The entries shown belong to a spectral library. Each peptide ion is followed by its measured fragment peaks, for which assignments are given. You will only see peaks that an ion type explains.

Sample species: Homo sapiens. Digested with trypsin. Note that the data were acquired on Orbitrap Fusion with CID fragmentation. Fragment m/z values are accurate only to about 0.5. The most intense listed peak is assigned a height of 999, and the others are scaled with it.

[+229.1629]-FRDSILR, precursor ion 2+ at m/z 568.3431
175.18 / 40 <y1>
377.26 / 25 <b1>
470.37 / 30 <y4-H2O>
488.40 / 257 <y4>
489.35 / 43 <y4 isotope>
533.37 / 53 <b2>
534.51 / 17 <b2 isotope>
559.82 / 999 <precursor-H2O 2+>
603.34 / 47 <y5>
604.38 / 19 <y5 isotope>
631.38 / 29 <b3-NH3>
632.50 / 11 <b3-NH3 isotope>
648.36 / 173 <b3>
649.52 / 24 <b3 isotope>
831.37 / 22 <b5-NH3>
Estimated probability: 95%

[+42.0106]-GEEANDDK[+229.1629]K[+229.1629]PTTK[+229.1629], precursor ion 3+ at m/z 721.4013
376.36 / 38 <y1>
377.47 / 13 <y1 isotope>
464.11 / 999 <y6 3+>
477.38 / 25 <y2>
502.43 / 588 <y7 3+>
516.98 / 89 <y5 2+>
602.45 / 177 <y10 3+>
645.56 / 186 <y11 3+>
657.43 / 28 <y4-H2O>
675.44 / 326 <y4>
676.51 / 72 <y4 isotope>
695.51 / 90 <y6 2+>
744.69 / 190 <b9 2+>
752.94 / 42 <y7 2+>
1130.48 / 39 <b8>
Estimated probability: 99%

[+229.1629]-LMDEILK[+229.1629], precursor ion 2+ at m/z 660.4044
315.35 / 74 <a1>
343.39 / 185 <b1>
376.31 / 815 <y1>
377.27 / 216 <y1 isotope>
474.30 / 195 <b2>
489.37 / 285 <y2>
589.32 / 999 <b3>
590.41 / 121 <b3 isotope>
602.45 / 367 <y3>
651.54 / 467 <precursor-H2O 2+>
718.30 / 283 <b4>
719.38 / 78 <b4 isotope>
731.51 / 772 <y4>
732.66 / 114 <y4 isotope>
828.46 / 53 <y5-H2O>
831.31 / 224 <b5>
846.41 / 291 <y5>
Estimated probability: 99%